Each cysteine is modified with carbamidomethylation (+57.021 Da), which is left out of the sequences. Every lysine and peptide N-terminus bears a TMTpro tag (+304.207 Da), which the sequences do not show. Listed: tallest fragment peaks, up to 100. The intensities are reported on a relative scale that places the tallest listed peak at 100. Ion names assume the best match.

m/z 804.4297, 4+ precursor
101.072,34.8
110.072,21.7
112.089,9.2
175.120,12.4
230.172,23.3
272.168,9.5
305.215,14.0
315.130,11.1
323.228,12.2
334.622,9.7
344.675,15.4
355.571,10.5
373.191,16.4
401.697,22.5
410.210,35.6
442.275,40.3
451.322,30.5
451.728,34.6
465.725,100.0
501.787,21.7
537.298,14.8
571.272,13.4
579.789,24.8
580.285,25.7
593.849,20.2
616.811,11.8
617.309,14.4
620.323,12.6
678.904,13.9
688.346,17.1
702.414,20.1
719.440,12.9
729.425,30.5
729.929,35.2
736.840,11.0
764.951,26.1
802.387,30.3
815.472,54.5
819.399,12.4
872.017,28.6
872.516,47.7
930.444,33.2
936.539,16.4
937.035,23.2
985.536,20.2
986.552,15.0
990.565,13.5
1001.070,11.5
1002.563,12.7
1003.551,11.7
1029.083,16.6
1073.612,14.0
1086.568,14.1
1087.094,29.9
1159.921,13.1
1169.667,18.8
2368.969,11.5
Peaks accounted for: 175.12 [y1] | 272.17 [y2] | 719.44 [y6] | 1002.56 [y8] | 501.79 [y8++] | 1073.61 [y9] | 537.30 [y9++] | 593.85 [y10++] | 678.90 [y12++] | 729.43 [y13++] | 764.95 [y14++] | 815.47 [y15++] | 872.02 [y16++] | 936.54 [y17++] | 1029.08 [y19++] | 1086.57 [y20++] | 442.28 [b1] | 688.35 [b3] | 344.68 [b3++] | 373.19 [b4++] | 802.39 [b5] | 401.70 [b5++] | 930.44 [b6] | 465.73 [b6++] | 579.79 [b8++] | 736.84 [b11++] | 702.41 [y6-NH3] | 985.54 [y8-NH3] | 1169.67 [y10-NH3] | 571.27 [b8-NH3++] | 315.13 [GQE internal] | 101.07 [Q immonium] | 110.07 [H immonium] | 112.09 [R-NH3 immonium] | 305.22 [tag ion] | 580.29 [b8++ isotope] | 729.93 [y13++ isotope] | 872.52 [y16++ isotope] | 937.04 [y17++ isotope]
Best hit: HMDGGQIDGQEITATAVLAPWPRPPPR (99%)
Modified residues: only the fixed ones
Monoisotopic mass: 3213.6678 Da
Error: +6.8 ppm
Matched intensity: 75%
Source protein: RNA-binding protein with serine-rich domain 1 (Rnps1, Q99M28)
Protein positions: 222-248
Neutral mass: 3213.690 Da

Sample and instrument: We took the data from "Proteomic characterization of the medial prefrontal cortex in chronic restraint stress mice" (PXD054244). The biological source of the sample is Mus musculus. Recorded for this sample: material: medial prefrontal cortex. Peptides were generated by digestion with trypsin. Run on Orbitrap Fusion Lumos.